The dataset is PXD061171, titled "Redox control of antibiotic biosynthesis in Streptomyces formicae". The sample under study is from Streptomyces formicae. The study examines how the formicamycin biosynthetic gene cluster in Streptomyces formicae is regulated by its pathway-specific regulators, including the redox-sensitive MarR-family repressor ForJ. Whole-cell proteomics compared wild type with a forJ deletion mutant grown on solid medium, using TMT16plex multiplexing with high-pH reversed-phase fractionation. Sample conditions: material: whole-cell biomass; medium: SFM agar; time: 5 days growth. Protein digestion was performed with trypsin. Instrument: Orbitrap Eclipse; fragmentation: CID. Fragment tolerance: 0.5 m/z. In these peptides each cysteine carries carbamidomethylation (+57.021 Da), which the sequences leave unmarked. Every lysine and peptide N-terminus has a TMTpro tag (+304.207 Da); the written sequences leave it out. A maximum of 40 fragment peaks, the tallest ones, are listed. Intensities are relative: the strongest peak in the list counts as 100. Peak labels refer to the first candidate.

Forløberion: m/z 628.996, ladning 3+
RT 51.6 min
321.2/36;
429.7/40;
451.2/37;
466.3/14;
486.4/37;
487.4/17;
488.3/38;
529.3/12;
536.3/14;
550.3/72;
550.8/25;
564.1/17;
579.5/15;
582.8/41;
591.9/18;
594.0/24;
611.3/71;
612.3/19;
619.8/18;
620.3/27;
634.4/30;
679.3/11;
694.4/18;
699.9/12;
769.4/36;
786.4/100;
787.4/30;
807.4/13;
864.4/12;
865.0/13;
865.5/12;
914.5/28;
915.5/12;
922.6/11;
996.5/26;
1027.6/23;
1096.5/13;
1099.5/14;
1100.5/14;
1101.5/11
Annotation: {"487.4": "y4", "786.4": "y7", "914.5": "y8", "1027.6": "y9", "582.8": "y10^2+", "634.4": "b3", "429.7": "b5^2+", "486.4": "b6^2+", "1099.5": "b7", "550.3": "b7^2+", "699.9": "b10^2+", "787.4": "y7 isotope", "915.5": "y8 isotope"}
Proposed sequence: VDDSHLQPSDQALR
How sure: 90%
Modifications: only the fixed ones; Elemental formula: C73[13C]7H130N22[15N]2O28; Calculated mass: 1883.9662 Da; Explained intensity: 44%; Bond coverage: 6 of 13; Stretches of unproven order: V1-D3, P8-D10, Q11-R14